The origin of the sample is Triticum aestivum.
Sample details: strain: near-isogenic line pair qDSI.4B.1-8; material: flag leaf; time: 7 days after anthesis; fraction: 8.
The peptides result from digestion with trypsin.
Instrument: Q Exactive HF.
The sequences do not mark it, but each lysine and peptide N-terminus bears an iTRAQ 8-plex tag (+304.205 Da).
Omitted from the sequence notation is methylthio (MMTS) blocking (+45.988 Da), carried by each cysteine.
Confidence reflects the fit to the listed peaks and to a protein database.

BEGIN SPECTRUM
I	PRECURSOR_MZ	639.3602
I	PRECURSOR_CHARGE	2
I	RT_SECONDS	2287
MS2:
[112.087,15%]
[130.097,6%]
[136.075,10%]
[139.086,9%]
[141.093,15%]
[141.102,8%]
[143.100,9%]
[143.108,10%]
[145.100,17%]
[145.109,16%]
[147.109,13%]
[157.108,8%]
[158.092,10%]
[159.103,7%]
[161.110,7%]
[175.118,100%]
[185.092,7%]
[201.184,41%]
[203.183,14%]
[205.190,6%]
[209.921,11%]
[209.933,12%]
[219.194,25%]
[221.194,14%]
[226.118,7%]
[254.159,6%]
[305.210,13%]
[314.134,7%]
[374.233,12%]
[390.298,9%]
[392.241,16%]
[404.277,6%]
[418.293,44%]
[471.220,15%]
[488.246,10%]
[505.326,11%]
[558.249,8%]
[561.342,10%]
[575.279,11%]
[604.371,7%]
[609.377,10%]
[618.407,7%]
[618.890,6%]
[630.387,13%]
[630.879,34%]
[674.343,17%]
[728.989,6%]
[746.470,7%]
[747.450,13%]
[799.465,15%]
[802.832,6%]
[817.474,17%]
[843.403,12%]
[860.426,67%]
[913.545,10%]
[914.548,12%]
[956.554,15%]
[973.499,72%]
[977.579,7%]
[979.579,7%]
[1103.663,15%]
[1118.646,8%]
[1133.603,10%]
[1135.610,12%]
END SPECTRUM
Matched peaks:
- y1 +R, 175.12
- y4 +PSE, 488.25
- y5 +S, 575.28
- y6 +V, 674.34
- y7 +W, 860.43
- b1 +I, 418.29
- b2 +W, 604.37
- y1-H2O, 157.11
- y1-NH3, 158.09
- y4-NH3, 471.22
- y5-NH3, 558.25
- y7-NH3, 843.40
- b6-H2O, 956.55
- a1, 390.30
- internal PSE, 314.13
- imm R-NH3, 112.09
- cleaved tag, 305.21
Proposed peptides:
1) IWVSPSER	fairly high, 95%
Mods: only the fixed ones
Molecular formula: C51[13C]7H92N15[15N]O16
Theoretical neutral mass: 1276.7082 Da
Error: -1.9 ppm
Bonds covered: 5 of 7
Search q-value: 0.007
Observed mass: 1276.706 Da
Order not fixed by the main ion series: P5-E7